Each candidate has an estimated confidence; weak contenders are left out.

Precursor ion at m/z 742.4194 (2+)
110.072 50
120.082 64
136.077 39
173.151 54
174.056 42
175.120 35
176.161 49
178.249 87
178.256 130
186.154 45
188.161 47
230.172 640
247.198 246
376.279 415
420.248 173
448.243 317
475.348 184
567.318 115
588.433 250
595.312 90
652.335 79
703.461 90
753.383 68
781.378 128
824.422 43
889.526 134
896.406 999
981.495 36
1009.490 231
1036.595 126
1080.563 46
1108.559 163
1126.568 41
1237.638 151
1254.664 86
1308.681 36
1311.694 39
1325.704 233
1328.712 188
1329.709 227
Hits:
1) (+229.16)-W(+31.99)FGEDIVK(+229.16): 90%
Molecular formula: C64[13C]8H108N12[15N]2O19
Calculated monoisotopic mass: 1482.8124 Da
Precursor mass error: +8.0 ppm
Backbone bonds with an ion: 7 of 7
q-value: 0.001
Neutral mass: 1482.824 Da
Stretches of unproven order: none
Annotated peaks: {"F immonium": 120.082, "tag ion": 230.172, "y1": 376.279, "a1": 420.248, "b1": 448.243, "y2": 475.348, "a2": 567.318, "y3": 588.433, "b2": 595.312, "b3": 652.335, "y4": 703.461, "a4": 753.383, "b4": 781.378, "y6": 889.526, "b5": 896.406, "a6": 981.495, "b6": 1009.490, "y7": 1036.595, "a7": 1080.563, "b7": 1108.559}

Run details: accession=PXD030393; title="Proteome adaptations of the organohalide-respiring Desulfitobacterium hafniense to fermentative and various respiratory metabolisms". Sample species: Desulfitobacterium hafniense DCB-2. Conditions of this sample: strain: DCB-2; material: cells; extract: OFF-Gel peptide fraction; fraction: 02. The protein sample was treated with trypsin for digestion. How were the spectra acquired? On Orbitrap Fusion Lumos, using HCD.